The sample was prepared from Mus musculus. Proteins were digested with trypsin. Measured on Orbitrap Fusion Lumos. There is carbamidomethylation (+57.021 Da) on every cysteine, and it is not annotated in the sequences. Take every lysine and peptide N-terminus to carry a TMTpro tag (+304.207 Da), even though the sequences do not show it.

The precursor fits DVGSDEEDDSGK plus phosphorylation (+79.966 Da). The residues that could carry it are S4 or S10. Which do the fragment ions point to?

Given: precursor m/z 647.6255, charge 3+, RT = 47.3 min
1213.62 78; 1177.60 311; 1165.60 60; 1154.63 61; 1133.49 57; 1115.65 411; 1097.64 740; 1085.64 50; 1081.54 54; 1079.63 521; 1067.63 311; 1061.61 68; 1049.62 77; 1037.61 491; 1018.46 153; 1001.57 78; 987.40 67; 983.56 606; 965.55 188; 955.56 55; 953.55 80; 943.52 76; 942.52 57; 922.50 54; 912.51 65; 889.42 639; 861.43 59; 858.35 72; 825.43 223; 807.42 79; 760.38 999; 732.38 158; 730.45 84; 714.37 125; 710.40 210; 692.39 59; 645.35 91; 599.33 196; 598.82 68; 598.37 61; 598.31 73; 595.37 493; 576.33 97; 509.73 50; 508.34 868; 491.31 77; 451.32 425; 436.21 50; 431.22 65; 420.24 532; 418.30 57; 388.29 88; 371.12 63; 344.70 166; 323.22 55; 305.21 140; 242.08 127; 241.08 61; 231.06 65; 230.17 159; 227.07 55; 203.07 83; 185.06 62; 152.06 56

The site is S4, that is, DVGS(+79.97)DEEDDSGK. Judged by y3 at 595.37, y4 at 710.40 and y5 at 825.43, the fit is to S4 and not to S10.

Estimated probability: 0.99
Assignments: b5-H3PO4 = 760.38 | y2 = 508.34 | b6-H3PO4 = 889.42 | b1 = 420.24 | y3 = 595.37 | y1 = 451.32 | y5 = 825.43 | y4 = 710.40 | b7-H3PO4 = 1018.46 | tag ion = 305.21 | b3 = 576.33 | b4-H3PO4 = 645.35 | internal DS = 203.07 | y5-H2O = 807.42 | a2 = 491.31 | b5 = 858.35 | b6 = 987.40 | internal DD = 231.06 | internal DS-H2O = 185.06 | y4-H2O = 692.39 | b8-H3PO4 = 1133.49